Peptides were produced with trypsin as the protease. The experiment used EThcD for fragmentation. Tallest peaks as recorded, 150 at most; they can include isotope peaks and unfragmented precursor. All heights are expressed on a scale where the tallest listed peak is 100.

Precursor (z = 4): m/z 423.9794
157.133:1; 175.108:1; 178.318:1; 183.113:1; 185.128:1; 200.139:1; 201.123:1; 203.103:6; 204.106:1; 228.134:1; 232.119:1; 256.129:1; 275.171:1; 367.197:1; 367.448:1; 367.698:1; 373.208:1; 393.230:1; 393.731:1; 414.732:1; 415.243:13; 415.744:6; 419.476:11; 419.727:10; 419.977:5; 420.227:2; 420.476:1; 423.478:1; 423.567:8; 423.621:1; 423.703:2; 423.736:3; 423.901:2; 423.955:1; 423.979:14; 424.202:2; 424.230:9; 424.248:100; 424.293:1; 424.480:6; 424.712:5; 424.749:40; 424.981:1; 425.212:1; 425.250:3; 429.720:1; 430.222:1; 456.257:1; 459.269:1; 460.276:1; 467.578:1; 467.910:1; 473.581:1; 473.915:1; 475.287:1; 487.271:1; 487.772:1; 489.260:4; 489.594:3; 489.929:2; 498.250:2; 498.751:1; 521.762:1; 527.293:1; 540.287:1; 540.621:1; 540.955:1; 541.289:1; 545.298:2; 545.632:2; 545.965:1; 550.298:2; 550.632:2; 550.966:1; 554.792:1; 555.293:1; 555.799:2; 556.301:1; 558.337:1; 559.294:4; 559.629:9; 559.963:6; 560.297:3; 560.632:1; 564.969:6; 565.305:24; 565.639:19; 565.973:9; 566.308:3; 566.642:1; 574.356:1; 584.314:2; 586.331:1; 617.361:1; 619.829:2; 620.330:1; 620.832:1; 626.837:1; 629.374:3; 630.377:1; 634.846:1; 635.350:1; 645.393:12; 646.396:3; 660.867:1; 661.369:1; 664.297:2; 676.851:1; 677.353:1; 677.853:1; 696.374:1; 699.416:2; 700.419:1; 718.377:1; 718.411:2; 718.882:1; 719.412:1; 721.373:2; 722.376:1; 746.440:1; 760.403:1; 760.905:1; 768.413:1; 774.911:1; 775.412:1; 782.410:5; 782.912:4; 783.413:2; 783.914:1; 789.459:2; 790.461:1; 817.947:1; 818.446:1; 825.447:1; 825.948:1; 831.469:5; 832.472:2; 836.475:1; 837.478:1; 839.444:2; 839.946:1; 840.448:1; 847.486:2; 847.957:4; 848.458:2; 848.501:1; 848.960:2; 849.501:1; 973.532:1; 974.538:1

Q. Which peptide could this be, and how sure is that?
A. QVPNAGHHHLLVDQK - near certain

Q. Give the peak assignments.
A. [(423.979, "parent++++"), (419.476, "parent-H2O++++"), (419.727, "parent-NH3++++"), (424.230, "parent++++ iso1"), (424.480, "parent++++ iso2"), (564.969, "parent+++"), (782.410, "c14++"), (419.977, "parent-NH3++++ iso1"), (782.912, "c14++ iso1"), (498.250, "c9++"), (783.413, "c14++ iso2"), (699.416, "z6+"), (420.227, "parent-NH3++++ iso2"), (721.373, "c7+"), (584.314, "c6+"), (619.829, "z11++"), (367.197, "y13++++"), (429.720, "c8++"), (718.882, "c13++ iso1"), (367.448, "y13++++ iso1"), (498.751, "c9++ iso1"), (487.271, "z8++"), (718.377, "c13++"), (676.851, "z12++"), (660.867, "c12++"), (677.353, "z12++ iso1"), (275.171, "y2+"), (228.134, "b2+"), (973.532, "z8+"), (620.330, "z11++ iso1"), (473.581, "b13+++"), (661.369, "c12++ iso1"), (456.257, "c4+"), (430.222, "c8++ iso1"), (700.419, "z6+H+"), (837.478, "z7+H+"), (722.376, "c7+ iso1"), (200.139, "a2+"), (367.698, "y13++++ iso2"), (586.331, "z5+"), (783.914, "c14++ iso3"), (420.476, "parent-NH3++++ iso3"), (974.538, "z8+H+"), (775.412, "z14++ iso1"), (473.915, "b13+++ iso1"), (677.853, "z12++ iso2"), (774.911, "z14++"), (487.772, "z8++ iso1"), (527.293, "c5+"), (620.832, "z11++ iso2")]
Further peaks fit a co-eluting peptide: TTAVNITK [z=2] - b2+ 203.103, b4+ 373.208, y4+ 475.287, y5+ 574.356, y6+ 645.393, y7+ 746.440